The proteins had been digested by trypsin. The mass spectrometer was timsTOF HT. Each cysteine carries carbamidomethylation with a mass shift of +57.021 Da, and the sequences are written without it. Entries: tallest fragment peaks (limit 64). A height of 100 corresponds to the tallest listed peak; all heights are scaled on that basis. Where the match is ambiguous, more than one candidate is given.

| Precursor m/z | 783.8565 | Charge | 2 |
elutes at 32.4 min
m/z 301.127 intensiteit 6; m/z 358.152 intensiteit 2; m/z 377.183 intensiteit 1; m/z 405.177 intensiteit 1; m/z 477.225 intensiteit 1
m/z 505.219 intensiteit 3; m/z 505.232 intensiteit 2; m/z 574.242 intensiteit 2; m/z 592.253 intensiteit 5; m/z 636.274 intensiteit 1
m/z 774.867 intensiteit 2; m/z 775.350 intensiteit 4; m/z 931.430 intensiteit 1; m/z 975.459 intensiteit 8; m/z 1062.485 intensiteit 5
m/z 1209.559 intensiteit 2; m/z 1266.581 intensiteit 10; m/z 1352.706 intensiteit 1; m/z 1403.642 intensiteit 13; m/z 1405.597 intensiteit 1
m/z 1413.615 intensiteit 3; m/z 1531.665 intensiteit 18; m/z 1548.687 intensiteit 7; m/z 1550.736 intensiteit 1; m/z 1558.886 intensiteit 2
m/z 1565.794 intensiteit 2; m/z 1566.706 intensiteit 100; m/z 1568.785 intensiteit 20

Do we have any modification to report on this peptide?
None.

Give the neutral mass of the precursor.
Neutral mass = 2 × (m/z − 1.00728) = 1565.698 Da.

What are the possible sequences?
YHGFSPEIMNTDR
Match confidence: very strong

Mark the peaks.
505.232 = y4 | 636.274 = y5 | 975.459 = y8 | 1209.559 = y10 | 1266.581 = y11 | 1403.642 = y12 | 301.127 = b2 | 358.152 = b3 | 505.219 = b4 | 592.253 = b5 | 931.430 = b8 | 1062.485 = b9 | 574.242 = b5-H2O | 477.225 = a4 | 775.350 = parent-NH3++ | 1566.706 = parent

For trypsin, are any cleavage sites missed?
There are none.

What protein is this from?
SusC/RagA family TonB-linked outer membrane protein (D1632_13015, A0A3M7L928), residues 905 to 917.

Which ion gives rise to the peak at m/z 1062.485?
Ion b9 is the peak at m/z 1062.485: the first 9 residues (YHGFSPEIM), charge 1+.

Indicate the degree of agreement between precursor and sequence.
Against the calculated m/z of 783.8539, the error is +3.3 ppm.